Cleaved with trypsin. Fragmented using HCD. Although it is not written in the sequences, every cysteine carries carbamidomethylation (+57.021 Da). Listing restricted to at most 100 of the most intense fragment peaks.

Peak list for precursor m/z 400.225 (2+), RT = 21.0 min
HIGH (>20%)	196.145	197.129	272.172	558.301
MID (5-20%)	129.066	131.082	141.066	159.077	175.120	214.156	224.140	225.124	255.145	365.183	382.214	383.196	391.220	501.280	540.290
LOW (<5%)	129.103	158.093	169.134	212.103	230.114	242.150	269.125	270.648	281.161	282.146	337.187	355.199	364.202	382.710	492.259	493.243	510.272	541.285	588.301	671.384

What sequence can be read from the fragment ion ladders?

The 2+ precursor at m/z 400.225 corresponds to a neutral mass of 798.435 Da.

The y series goes from the C-terminus, and its starting value is water plus a proton (19.018):
y1 175.120: +156.102 = R
y2 272.172: +97.052 = P
y4 501.280: +229.108 = possibly Q + T (order not shown)
y5 558.301: +57.021 = G
y6 671.384: +113.083 = L/I
From: last y ion; to: whole peptide (MH+); difference: 128.06 = Q

These singly charged ions give only part of the sequence: QLG[gap 229.108]PR. Mass does not tell L from I, so L stands for either.

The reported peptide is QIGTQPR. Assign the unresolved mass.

Gap 229.108 -> TQ (229.106)
Whole peptide: calculated 798.435 Da, measured 798.435.

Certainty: confident, 99%
Assignments:
y1: 175.120
y2: 272.172
y4: 501.280
y5: 558.301
y6: 671.384
b2: 242.150
y1-NH3: 158.093
y2-NH3: 255.145
y5-H2O: 540.290
y5-H2O²⁺: 270.648
b2-H2O: 224.140
b2-NH3: 225.124
b3-H2O: 281.161
b3-NH3: 282.146
b4-H2O: 382.214
b4-NH3: 383.196
b5-H2O: 510.272
a2: 214.156
prec-H2O²⁺: 391.220
internal-GT-CO: 131.082
internal-GT-H2O: 141.066
internal-GT: 159.077
internal-TQ-H2O: 212.103
internal-TQ: 230.114